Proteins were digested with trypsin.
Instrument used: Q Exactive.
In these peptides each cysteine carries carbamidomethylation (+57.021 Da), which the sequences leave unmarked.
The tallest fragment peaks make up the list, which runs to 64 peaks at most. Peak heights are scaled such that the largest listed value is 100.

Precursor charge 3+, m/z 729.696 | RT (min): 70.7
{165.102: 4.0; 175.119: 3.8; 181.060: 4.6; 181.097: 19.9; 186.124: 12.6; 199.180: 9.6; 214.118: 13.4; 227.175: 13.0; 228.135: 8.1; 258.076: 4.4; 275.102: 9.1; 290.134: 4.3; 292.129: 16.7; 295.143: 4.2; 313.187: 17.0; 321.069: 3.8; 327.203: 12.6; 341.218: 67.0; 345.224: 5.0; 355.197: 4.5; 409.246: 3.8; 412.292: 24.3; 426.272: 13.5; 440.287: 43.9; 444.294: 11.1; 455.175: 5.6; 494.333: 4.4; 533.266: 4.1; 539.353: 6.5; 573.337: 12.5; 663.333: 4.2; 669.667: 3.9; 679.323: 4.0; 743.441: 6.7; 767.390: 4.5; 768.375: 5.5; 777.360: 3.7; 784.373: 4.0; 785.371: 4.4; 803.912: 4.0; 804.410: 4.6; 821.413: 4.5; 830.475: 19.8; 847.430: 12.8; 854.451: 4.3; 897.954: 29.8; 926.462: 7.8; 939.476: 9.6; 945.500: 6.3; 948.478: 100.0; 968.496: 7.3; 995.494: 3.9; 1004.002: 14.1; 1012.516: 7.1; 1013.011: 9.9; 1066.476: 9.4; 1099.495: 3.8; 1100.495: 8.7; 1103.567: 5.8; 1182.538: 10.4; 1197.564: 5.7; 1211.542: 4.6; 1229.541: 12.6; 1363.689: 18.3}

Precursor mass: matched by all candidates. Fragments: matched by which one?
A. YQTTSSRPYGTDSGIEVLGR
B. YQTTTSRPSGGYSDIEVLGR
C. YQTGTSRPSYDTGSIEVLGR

A
Per candidate, the matched b and y ions number 15 for A, 9 for B and 9 for C.

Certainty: near certain, 99%
Ion assignments: {"175.119": "y1", "275.102": "b2-NH3", "290.134": "internal-TTS", "292.129": "b2", "345.224": "y3", "444.294": "y4", "573.337": "y5", "743.441": "y7", "803.912": "y15++", "804.410": "y15++ M+1", "830.475": "y8", "847.430": "y16++", "897.954": "y17++", "939.476": "y18-H2O++", "945.500": "y9", "948.478": "y18++", "1004.002": "y19-NH3++", "1012.516": "y19++", "1013.011": "y19++ M+1", "1103.567": "y11", "1363.689": "y13"}